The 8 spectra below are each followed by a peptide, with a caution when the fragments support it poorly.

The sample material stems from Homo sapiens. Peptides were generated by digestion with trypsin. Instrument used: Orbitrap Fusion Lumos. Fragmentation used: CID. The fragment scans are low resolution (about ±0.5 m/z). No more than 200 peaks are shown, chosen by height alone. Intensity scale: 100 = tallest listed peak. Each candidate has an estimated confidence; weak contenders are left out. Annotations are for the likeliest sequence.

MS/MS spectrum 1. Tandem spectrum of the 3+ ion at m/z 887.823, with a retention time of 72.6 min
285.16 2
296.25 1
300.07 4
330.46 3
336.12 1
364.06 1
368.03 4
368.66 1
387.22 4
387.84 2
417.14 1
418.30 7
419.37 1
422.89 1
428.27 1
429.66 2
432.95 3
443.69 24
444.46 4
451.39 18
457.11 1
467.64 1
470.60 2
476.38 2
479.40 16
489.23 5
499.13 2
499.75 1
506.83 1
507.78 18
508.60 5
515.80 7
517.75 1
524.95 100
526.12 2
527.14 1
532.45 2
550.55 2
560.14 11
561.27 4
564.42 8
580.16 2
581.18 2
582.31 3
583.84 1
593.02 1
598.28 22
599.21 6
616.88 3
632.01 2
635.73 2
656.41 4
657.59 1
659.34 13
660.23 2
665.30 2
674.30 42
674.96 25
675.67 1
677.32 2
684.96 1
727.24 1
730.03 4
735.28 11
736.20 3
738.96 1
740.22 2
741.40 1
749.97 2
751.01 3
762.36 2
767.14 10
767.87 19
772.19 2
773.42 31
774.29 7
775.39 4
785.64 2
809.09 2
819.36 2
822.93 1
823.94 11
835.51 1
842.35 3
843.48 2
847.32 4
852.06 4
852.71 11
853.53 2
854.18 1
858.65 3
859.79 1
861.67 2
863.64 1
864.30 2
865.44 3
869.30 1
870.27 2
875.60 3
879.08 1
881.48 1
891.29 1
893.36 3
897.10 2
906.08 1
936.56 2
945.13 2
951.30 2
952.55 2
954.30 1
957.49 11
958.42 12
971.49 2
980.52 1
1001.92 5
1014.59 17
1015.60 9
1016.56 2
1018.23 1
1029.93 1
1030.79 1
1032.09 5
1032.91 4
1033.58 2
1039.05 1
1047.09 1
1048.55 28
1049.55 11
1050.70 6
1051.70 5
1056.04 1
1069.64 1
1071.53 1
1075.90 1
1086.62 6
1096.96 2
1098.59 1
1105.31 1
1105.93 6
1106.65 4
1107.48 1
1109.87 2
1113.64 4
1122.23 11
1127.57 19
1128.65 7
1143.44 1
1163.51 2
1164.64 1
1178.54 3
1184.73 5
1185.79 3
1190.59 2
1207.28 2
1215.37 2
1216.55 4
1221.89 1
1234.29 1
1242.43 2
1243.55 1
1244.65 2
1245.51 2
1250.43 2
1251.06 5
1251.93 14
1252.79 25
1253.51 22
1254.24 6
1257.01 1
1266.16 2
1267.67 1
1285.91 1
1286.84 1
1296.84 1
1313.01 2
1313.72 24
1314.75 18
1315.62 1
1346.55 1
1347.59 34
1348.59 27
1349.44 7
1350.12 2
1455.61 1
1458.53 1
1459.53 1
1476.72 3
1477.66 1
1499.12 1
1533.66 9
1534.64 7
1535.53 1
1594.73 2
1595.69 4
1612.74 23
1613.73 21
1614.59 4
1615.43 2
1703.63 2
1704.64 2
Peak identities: 451.39 y1 +K(+304.21), 598.28 y2 +F, 735.28 y3 +H, 1048.55 y6 +PSE, 524.95 y6++, 582.31 y7++ +D, 1347.59 y9 +PS, 674.30 y9++, 1476.72 y10 +E, 1533.66 y11 +G, 767.87 y11++, 823.94 y12++ +I, 852.71 y13++ +G, 1086.62 y18++, 1122.23 y19++ +A, 418.30 b1 +(+304.21)-I, 489.23 b2 +A, 659.34 b4 +AV, 773.42 b5 +N, 443.69 b6++ +L, 957.49 b7 +A, 479.40 b7++, 1014.59 b8 +G, 507.78 b8++, 1127.57 b9 +I, 564.42 b9++, 1184.73 b10 +G, 1313.72 b11 +E, 1612.74 b14 +PSD, 1032.09 b18++, 419.37 b1 M+1, 599.21 y2 M+1, 660.23 b4 M+1, 736.20 y3 M+1, 774.29 b5 M+1, 1015.60 b8 M+1, 1049.55 y6 M+1, 1128.65 b9 M+1, 1185.79 b10 M+1, 1314.75 b11 M+1, 1348.59 y9 M+1, 1477.66 y10 M+1, 1534.64 y11 M+1, 1613.73 b14 M+1
Possible identities:
#1 (+304.21)-IAAVNLAGIGEPSDPSEHFK(+304.21) isolated at M+1 | almost certain

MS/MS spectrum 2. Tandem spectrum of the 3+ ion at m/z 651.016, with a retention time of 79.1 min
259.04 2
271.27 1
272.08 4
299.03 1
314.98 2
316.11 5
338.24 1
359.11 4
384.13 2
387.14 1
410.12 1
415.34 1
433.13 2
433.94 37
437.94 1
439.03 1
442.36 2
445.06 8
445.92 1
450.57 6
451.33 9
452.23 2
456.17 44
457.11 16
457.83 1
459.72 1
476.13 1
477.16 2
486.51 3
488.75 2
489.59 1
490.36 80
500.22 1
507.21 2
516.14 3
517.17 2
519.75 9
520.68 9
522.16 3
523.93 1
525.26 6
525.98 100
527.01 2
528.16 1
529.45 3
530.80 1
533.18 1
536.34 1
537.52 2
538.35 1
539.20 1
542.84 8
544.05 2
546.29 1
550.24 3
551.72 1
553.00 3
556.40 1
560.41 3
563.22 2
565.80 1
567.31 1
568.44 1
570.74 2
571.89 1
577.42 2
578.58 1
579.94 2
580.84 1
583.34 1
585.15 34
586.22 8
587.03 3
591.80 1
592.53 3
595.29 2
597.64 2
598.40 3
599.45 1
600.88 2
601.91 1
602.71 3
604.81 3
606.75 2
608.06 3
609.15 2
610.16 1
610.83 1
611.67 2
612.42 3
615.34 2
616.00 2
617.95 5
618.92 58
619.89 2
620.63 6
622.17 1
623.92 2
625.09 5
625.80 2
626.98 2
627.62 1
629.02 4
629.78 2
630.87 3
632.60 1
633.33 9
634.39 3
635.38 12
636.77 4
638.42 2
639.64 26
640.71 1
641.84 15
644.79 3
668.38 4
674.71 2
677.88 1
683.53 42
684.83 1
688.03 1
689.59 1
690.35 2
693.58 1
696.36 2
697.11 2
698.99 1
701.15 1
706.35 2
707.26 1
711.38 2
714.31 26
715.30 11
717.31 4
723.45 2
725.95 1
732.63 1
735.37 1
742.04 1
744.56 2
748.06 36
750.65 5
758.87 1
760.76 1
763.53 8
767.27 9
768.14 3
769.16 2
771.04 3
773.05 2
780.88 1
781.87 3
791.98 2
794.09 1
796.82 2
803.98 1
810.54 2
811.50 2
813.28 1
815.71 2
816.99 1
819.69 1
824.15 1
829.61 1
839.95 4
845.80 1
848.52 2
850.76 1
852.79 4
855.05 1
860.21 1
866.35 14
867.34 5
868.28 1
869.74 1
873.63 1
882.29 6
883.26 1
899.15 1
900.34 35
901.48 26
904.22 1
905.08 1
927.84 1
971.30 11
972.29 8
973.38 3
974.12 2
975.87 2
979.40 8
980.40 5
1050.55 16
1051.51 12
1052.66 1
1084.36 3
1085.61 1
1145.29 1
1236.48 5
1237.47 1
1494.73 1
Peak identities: 272.08 y2 +PR, 359.11 y3 +S, 456.17 y4 +P, 585.15 y5 +E, 900.34 y7 +WE, 450.57 y7++, 971.30 y8 +A, 1084.36 y9 +L, 542.84 y9++, 641.84 y11++ +VV, 668.38 b3 +(+304.21)-EAY, 767.27 b4 +V, 866.35 b5 +V, 979.40 b6 +L, 490.36 b6++, 1050.55 b7 +A, 525.98 b7++, 1236.48 b8 +W, 618.92 b8++, 683.53 b9++ +E, 748.06 b10++ +E, 839.95 b12++ +PS, 882.29 y7-H2O, 433.94 b1 or b5++, 633.33 y11-NH3++ or y11-H2O++, 714.31 y6 or y12-H2O++, 457.11 y4 M+1, 586.22 y5 M+1, 768.14 b4 M+1, 867.34 b5 M+1, 883.26 y7-H2O M+1, 901.48 y7 M+1, 972.29 y8 M+1, 980.40 b6 M+1, 1051.51 b7 M+1, 1237.47 b8 M+1
Possible identities:
#1 (+304.21)-EAYVVLAWEEPSPR isolated at M+1 | almost certain

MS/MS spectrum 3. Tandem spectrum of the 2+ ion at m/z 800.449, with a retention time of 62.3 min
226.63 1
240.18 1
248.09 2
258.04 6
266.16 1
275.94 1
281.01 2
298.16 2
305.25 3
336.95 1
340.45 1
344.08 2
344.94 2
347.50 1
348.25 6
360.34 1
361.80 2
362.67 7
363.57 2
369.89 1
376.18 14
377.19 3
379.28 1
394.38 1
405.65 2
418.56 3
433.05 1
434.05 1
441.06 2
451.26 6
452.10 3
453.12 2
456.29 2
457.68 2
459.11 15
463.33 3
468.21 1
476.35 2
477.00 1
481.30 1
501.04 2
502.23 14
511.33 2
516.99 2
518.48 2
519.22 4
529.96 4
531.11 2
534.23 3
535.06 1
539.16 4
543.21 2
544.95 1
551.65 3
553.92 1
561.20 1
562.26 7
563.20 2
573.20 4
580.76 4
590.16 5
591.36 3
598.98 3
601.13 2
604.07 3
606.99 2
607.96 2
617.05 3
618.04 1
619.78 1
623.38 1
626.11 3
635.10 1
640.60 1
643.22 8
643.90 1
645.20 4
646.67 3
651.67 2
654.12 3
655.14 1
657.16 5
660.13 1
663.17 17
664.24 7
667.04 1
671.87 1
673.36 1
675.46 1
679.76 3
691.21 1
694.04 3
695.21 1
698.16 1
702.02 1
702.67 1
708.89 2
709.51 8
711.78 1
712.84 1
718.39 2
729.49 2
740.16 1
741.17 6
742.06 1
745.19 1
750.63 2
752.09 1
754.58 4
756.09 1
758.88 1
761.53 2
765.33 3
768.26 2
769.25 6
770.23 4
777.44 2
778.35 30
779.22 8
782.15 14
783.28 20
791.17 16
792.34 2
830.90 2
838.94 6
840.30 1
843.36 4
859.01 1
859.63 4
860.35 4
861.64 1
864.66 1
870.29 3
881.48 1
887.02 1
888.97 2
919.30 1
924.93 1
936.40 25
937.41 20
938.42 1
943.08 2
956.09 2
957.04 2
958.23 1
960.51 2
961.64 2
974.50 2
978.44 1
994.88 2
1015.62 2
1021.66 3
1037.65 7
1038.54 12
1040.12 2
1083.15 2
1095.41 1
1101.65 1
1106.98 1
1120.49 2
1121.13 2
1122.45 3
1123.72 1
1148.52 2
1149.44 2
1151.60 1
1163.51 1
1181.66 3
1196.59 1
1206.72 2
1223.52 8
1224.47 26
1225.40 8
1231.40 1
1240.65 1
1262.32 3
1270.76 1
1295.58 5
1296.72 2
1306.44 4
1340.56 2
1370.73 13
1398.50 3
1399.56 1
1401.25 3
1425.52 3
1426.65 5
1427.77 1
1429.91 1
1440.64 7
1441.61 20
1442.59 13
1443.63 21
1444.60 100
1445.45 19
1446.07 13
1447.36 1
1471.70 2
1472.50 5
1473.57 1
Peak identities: 936.40 y8, 1223.52 y10 +WT, 376.18 b1 +(+304.21)-A, 562.26 b2 +W, 663.17 b3 +T, 960.51 b6 +PVT, 1224.47 b8 +YT, 258.04 y2-H2O, 459.11 y4-NH3, 645.20 b3-H2O, 348.25 a1, 534.23 a2, 1295.58 a9, 791.17 p-H2O++, 377.19 b1 M+1, 563.20 b2 M+1, 664.24 b3 M+1, 1225.40 b8 M+1
Possible identities:
#1 (+304.21)-AWTPVTYTVTR isolated at M+1 | almost certain

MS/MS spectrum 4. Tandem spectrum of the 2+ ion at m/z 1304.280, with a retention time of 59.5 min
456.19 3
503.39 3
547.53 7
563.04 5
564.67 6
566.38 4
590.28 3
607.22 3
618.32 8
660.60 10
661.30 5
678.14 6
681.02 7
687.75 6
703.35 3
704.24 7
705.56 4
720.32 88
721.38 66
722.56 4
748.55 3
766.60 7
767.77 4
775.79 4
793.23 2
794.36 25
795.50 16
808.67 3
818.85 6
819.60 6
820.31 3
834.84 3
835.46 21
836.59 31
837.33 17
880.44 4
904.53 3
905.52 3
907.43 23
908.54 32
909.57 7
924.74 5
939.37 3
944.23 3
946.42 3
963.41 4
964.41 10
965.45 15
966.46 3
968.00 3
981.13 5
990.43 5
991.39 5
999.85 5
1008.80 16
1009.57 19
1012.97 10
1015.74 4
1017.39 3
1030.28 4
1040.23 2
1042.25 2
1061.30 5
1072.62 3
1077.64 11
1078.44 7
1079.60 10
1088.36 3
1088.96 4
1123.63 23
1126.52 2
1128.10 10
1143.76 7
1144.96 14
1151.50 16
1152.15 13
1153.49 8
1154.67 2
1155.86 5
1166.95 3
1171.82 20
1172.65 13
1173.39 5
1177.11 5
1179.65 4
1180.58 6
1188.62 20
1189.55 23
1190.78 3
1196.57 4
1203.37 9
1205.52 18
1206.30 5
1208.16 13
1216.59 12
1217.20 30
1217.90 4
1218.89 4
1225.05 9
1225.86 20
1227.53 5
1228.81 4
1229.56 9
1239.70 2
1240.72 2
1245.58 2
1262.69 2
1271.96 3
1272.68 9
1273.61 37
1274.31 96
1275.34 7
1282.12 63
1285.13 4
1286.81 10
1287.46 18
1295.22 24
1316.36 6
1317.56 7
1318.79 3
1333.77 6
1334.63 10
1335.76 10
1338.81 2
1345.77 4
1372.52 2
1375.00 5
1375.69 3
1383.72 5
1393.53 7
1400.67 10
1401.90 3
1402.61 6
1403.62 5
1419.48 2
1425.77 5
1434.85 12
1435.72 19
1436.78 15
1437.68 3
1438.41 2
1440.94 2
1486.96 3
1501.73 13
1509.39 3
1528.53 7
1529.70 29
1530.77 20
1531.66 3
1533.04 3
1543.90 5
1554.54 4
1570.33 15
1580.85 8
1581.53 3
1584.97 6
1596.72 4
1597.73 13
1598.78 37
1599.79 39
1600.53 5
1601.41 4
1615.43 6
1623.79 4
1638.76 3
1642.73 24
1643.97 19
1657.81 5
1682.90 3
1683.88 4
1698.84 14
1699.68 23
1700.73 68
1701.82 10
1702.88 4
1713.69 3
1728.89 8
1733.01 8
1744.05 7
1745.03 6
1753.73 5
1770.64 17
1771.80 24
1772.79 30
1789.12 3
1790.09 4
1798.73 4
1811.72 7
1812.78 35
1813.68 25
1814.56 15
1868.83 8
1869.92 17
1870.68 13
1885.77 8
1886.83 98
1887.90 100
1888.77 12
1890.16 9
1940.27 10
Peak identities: 607.22 y2 +K(+304.21)R, 720.32 y3 +L, 835.46 y4 +D, 964.41 y5 +E, 1077.64 y6 +L, 1205.52 y7 +Q, 1333.77 y8 +Q, 1434.85 y9 +T, 1597.73 y10 +Y, 1698.84 y11 +T, 794.36 b2 +(+304.21)-GK(+304.21), 907.43 b3 +L, 1171.82 b5 +TY, 1272.68 b6 +T, 1400.67 b7 +Q, 1885.77 b11, 590.28 y2-NH3, 703.35 y3-NH3, 946.42 y5-H2O, 1188.62 y7-NH3, 990.43 b4-H2O, 1153.49 b5-H2O, 1383.72 b7-NH3, 1623.79 b9-H2O, 1868.83 b11-NH3, 795.50 b2 M+1, 1078.44 y6 M+1, 1172.65 b5 M+1
Possible identities:
#1 (+304.21)-GK(+304.21)LTYTQQLEDLK(+304.21)R isolated at M+2 | highly likely

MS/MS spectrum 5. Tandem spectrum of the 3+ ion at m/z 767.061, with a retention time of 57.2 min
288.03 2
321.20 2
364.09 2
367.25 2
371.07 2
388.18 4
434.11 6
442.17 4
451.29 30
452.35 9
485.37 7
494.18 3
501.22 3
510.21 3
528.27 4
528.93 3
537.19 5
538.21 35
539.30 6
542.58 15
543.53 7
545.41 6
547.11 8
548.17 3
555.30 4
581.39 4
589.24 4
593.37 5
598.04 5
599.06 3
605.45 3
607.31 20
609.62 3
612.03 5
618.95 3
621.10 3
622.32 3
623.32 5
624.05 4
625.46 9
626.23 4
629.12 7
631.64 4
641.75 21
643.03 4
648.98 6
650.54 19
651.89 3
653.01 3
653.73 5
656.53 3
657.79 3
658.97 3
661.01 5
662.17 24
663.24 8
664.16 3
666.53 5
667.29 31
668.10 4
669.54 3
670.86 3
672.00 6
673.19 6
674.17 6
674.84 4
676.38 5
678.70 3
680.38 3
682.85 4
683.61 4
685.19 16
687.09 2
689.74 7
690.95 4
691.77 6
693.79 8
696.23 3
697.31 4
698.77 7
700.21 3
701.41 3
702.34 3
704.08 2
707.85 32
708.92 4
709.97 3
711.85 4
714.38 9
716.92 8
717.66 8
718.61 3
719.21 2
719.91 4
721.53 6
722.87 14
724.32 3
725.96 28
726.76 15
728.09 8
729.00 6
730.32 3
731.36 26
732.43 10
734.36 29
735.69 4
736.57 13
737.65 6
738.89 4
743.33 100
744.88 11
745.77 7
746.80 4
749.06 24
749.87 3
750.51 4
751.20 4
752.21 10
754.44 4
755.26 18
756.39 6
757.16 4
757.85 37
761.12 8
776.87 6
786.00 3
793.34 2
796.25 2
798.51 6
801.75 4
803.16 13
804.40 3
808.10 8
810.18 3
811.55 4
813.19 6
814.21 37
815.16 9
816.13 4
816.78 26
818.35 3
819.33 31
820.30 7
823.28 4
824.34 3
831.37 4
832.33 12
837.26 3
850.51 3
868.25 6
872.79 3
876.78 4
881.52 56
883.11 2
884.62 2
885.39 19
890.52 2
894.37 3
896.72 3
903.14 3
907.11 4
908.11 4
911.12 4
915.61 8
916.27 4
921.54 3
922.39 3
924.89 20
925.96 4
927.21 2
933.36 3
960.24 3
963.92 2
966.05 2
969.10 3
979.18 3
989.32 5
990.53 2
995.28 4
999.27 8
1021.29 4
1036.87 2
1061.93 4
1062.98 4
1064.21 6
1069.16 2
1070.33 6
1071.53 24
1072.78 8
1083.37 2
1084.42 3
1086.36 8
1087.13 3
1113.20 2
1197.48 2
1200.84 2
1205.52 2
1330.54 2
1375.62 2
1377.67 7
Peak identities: 451.29 y1 +K(+304.21), 538.21 y2 +S, 667.29 y3 +E, 814.21 y4 +F, 885.39 y5 +A, 999.27 y6 +N, 1086.36 y7 +S, 1330.54 y9 +DE, 819.33 y12++ +GIH, 662.17 b3 +(+304.21)-EIN(+0.98), 719.21 b4 +G, 832.33 b5 +I, 1084.42 b7 +HD, 542.58 b7++, 607.31 b8++ +E, 707.85 b10++ +SN, 743.33 b11++ +A, 816.78 b12++ +F, 881.52 b13++ +E, 641.75 b9-H2O++, 734.36 y10++ or b11-H2O++, 761.12 p-H2O+++, 452.35 y1 M+1, 539.30 y2 M+1, 663.24 b3 M+1, 668.10 y3 M+1, 815.16 y4 M+1
Possible identities:
#1 (+304.21)-EIN(+0.98)GIHDESNAFESK(+304.21) | almost certain

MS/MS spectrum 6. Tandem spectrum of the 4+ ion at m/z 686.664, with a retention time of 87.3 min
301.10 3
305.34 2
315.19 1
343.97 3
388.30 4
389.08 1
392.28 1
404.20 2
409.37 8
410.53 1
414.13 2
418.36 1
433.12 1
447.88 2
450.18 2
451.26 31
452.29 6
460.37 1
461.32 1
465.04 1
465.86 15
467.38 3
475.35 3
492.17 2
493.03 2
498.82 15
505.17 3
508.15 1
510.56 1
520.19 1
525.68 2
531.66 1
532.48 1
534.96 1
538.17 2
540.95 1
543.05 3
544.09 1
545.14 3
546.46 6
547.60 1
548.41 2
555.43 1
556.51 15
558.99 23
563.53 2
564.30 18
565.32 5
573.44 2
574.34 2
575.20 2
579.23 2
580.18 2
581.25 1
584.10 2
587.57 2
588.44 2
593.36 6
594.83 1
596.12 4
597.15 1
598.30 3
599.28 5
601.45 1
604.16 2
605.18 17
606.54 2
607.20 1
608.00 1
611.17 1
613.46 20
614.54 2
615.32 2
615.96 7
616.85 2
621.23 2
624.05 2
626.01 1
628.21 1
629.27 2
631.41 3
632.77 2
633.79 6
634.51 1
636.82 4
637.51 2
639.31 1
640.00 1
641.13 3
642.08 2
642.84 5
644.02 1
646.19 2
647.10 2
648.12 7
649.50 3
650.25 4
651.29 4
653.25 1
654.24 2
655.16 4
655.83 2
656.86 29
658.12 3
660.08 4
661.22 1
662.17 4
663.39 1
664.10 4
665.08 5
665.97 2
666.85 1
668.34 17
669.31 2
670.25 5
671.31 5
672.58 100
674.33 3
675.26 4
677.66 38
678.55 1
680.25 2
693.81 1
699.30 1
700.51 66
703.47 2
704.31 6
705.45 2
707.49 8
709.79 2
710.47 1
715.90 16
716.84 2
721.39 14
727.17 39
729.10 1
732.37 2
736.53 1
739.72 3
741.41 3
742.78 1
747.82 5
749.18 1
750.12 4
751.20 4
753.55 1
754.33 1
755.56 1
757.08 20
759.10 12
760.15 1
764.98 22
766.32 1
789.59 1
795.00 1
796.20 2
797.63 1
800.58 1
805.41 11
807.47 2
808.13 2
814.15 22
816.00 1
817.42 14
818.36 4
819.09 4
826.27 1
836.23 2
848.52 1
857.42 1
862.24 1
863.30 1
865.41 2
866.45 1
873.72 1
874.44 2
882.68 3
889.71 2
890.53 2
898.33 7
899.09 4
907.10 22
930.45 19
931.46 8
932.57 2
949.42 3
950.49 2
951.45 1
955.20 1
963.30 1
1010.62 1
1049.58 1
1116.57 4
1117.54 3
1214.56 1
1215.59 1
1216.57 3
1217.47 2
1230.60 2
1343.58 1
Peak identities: 451.26 y1 +K(+304.21), 564.30 y2 +L, 498.82 y3++ +K(+304.21), 556.51 y4++ +D, 613.46 y5++ +N, 656.86 y6++ +S, 700.51 y7++ +S, 757.08 y8++ +L, 814.15 y9++ +N, 907.10 y10++ +W, 605.18 y10+++, 704.31 b4, 817.42 b5 +L, 930.45 b6 +L, 465.86 b6++, 1116.57 b7 +W, 558.99 b7++, 672.58 b9++ +NL, 715.90 b10++ +S, 727.17 y14-H2O+++ or b14+++, 805.41 y9-NH3++ or y9-H2O++, 452.29 y1 M+1, 565.32 y2 M+1, 705.45 b4 M+1, 818.36 b5 M+1, 931.46 b6 M+1, 1117.54 b7 M+1
Possible identities:
#1 (+304.21)-QITGLLWNLSSNDK(+304.21)LK(+304.21) isolated at M+1 | almost certain

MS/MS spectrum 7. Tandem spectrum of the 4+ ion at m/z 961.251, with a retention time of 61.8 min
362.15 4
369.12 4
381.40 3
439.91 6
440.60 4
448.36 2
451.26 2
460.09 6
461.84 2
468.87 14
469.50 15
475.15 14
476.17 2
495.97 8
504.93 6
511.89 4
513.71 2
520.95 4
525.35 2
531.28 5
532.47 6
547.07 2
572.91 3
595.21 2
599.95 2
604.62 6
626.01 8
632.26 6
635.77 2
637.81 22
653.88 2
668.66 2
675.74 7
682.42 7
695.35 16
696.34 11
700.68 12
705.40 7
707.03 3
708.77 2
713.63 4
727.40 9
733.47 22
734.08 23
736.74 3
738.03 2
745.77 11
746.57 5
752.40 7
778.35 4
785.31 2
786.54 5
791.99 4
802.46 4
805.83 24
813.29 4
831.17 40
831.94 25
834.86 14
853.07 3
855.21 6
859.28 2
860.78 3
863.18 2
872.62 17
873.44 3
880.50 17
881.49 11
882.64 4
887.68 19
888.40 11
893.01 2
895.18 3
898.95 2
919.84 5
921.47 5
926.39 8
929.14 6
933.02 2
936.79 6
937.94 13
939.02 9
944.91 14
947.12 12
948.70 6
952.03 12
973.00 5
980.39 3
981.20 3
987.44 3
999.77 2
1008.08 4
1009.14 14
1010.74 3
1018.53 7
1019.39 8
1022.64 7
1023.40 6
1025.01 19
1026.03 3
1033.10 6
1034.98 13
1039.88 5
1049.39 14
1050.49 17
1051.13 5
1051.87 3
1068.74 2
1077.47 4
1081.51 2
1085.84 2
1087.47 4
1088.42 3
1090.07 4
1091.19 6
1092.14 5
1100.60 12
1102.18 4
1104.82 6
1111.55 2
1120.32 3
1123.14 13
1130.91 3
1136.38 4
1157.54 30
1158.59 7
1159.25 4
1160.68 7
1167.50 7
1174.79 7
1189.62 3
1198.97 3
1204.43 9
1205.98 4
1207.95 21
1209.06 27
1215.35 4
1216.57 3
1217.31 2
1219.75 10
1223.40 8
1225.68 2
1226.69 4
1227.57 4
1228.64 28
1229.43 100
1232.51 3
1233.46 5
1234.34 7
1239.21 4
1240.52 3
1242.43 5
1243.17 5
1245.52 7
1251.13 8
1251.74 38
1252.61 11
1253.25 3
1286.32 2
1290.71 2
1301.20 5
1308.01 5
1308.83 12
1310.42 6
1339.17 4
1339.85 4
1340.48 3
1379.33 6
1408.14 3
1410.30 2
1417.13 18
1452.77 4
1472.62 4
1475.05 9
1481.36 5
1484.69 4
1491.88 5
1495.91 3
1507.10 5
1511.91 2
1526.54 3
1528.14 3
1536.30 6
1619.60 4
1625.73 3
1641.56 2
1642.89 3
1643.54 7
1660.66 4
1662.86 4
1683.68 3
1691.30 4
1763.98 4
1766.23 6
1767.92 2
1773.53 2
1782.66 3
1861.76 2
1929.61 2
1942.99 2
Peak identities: 872.62 y5, 831.17 y12++, 887.68 y13++ +L, 1049.39 y16++ +GEH, 733.47 y17+++ +T, 1157.54 y18++ +D, 1207.95 y19++ +T, 1251.13 y20++ +S, 362.15 b1 +(+304.21)-G, 475.15 b2 +I, 532.47 b3 +G, 695.35 b4 +Y, 752.40 b5 +G, 880.50 b6 +Q, 469.50 b7++ +G, 1225.68 b10 +AGC(+57.02), 476.17 b2 M+1, 873.44 y5 M+1, 881.49 b6 M+1
Possible identities:
#1 (+304.21)-GIGYGQGAGC(+57.02)LSTDTGEHLGLQFQQSPK(+304.21)PAR isolated at M+3 | about even
#2 (+304.21)-GIGYGQGAGC(+57.02)LSTDTGEHLGLQFQ(+0.98)QSPK(+304.21)PAR isolated at M+2 | less likely
#3 (+304.21)-GIGYGQGAGC(+57.02)LSTDTGEHLGLQFQQ(+0.98)SPK(+304.21)PAR isolated at M+2 | less likely
#4 (+304.21)-GIGYGQGAGC(+57.02)LSTDTGEHLGLQ(+0.98)FQQSPK(+304.21)PAR isolated at M+2 | less likely
A deamidated peptide is hard to tell from a heavier isotope of the unmodified one.

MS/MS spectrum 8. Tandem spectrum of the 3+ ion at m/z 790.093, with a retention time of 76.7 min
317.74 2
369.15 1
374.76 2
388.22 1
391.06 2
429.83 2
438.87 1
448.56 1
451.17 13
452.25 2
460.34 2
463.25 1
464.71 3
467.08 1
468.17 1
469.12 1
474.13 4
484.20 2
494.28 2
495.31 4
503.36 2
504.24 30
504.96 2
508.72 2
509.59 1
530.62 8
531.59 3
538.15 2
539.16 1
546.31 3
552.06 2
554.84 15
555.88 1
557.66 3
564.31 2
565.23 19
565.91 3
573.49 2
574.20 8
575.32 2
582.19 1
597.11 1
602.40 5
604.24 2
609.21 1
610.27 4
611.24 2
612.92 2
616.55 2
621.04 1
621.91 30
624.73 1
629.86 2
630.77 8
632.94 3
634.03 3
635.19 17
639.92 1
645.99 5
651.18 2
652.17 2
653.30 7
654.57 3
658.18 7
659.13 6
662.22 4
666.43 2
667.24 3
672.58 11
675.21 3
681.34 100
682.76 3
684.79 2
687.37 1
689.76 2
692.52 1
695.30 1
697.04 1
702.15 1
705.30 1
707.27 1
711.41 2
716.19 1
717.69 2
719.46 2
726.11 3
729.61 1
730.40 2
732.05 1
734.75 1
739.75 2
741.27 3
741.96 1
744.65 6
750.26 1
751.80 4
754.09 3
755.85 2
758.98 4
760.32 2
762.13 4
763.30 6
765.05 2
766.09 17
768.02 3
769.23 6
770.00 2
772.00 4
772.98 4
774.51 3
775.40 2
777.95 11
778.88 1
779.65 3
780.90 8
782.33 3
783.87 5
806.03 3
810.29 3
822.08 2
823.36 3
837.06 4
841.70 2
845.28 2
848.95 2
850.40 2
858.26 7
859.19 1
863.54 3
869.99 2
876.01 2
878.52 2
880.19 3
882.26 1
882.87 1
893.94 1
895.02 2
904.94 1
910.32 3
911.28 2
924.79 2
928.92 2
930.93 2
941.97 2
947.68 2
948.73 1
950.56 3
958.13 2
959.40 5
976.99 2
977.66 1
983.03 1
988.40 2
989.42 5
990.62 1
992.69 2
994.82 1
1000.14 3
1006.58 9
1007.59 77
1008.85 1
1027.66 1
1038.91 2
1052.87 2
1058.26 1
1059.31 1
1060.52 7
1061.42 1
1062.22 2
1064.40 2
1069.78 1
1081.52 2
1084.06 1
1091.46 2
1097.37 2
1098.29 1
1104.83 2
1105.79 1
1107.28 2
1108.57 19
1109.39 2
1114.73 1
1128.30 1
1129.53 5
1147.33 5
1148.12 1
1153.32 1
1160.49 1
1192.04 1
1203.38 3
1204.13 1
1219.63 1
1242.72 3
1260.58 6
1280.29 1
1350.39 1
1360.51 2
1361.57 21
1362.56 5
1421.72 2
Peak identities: 451.17 y1 +K(+304.21), 653.30 y2 +W(+15.99), 910.32 y4 +EQ, 1007.59 y5 +P, 504.24 y5++, 1108.57 y6 +T, 554.84 y6++, 610.27 b3 +(+304.21)-YAA, 1060.52 b7, 574.20 b8++ +S, 1260.58 b9 +L, 1361.57 b10 +T, 681.34 b10++, 635.19 y2-H2O, 565.23 b8-H2O++, 621.91 b9-H2O++, 672.58 b10-H2O++, 452.25 y1 M+1, 911.28 y4 M+1, 1061.42 b7 M+1, 1109.39 y6 M+1, 1362.56 b10 M+1
Possible identities:
#1 (+304.21)-YAASSYLSLTPEQW(+15.99)K(+304.21) | highly likely